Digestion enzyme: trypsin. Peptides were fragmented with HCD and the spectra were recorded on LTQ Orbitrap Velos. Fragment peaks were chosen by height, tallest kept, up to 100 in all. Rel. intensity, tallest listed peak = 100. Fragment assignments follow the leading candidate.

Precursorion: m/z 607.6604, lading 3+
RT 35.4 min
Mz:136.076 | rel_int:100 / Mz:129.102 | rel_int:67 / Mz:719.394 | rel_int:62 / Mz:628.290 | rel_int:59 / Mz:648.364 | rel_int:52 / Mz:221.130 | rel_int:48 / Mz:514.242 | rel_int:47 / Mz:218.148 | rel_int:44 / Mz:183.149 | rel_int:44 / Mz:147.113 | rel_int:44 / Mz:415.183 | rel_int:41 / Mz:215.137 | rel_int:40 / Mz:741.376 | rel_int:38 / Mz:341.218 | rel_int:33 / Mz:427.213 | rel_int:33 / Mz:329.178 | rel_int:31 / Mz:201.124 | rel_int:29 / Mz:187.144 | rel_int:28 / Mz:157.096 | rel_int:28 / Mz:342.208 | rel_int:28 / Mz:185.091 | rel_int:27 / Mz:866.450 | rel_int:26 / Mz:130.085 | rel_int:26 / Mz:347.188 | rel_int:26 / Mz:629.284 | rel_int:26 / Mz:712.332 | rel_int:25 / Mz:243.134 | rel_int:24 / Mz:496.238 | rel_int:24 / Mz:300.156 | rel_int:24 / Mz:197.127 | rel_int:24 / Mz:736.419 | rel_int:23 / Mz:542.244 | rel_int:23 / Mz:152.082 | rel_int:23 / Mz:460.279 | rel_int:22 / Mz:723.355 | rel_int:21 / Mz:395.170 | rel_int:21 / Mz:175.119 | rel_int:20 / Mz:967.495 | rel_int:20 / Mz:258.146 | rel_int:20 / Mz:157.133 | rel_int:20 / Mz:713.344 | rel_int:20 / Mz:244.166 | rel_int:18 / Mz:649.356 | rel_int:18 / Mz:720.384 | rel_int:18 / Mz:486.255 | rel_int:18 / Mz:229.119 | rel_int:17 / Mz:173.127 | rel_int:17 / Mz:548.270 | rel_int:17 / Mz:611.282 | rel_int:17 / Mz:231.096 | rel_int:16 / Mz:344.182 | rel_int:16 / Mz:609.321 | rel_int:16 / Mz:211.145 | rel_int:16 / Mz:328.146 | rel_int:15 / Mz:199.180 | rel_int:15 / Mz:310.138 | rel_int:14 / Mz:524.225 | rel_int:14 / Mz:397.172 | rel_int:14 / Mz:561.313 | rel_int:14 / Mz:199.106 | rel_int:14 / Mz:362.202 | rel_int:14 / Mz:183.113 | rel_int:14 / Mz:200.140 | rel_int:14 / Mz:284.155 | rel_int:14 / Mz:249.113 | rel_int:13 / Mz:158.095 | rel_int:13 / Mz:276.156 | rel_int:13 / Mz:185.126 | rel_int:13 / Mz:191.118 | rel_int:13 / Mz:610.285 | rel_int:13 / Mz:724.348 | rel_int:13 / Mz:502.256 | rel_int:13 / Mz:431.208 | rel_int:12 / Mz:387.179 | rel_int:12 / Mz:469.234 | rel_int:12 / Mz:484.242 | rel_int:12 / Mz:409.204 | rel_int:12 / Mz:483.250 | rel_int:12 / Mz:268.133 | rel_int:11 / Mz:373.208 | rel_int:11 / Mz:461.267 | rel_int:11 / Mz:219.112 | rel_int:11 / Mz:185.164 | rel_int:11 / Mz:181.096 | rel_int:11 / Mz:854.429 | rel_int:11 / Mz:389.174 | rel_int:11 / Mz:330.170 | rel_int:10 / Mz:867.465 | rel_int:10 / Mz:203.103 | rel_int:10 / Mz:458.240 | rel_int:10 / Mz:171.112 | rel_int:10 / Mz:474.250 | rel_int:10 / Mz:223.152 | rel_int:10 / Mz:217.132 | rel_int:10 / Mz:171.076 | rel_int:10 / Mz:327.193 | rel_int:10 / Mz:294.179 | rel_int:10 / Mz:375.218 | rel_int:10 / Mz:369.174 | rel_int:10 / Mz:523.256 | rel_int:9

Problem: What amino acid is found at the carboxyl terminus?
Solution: K, lysine.

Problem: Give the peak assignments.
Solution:
| m/z | ion |
|---|---|
| 147.113 | y1 +K |
| 218.148 | y2 +A |
| 347.188 | y3 +E |
| 460.279 | y4 +L |
| 561.313 | y5 +T |
| 648.364 | y6 +S |
| 719.394 | y7 +A |
| 866.450 | y8 +F |
| 967.495 | y9 +T |
| 867.465 | y16++ |
| 185.091 | b2 +SP |
| 415.183 | b4 +TE |
| 514.242 | b5 +V |
| 628.290 | b6 +N |
| 741.376 | b7 +L |
| 129.102 | y1-H2O |
| 130.085 | y1-NH3 |
| 200.140 | y2-H2O |
| 201.124 | y2-NH3 |
| 329.178 | y3-H2O |
| 330.170 | y3-NH3 |
| 268.133 | b3-H2O |
| 397.172 | b4-H2O |
| 496.238 | b5-H2O |
| 610.285 | b6-H2O |
| 723.355 | b7-H2O |
| 724.348 | b7-NH3 |
| 157.096 | a2 |
| 258.146 | a3 |
| 486.255 | a5 |
| 310.138 | internal-PTE-H2O |
| 328.146 | internal-PTE |
| 341.218 | internal-NLL |
| 344.182 | internal-TLE |
| 362.202 | internal-LTF |
| 373.208 | internal-ASTL |
| 427.213 | internal-PTEV |
| 431.208 | internal-STLE |

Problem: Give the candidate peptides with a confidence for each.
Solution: SPTEVNLLTFASTLEAK
Estimated confidence: 99%

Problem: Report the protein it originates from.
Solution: Prominin-1 (Prom1, O54990), residues 643 to 659.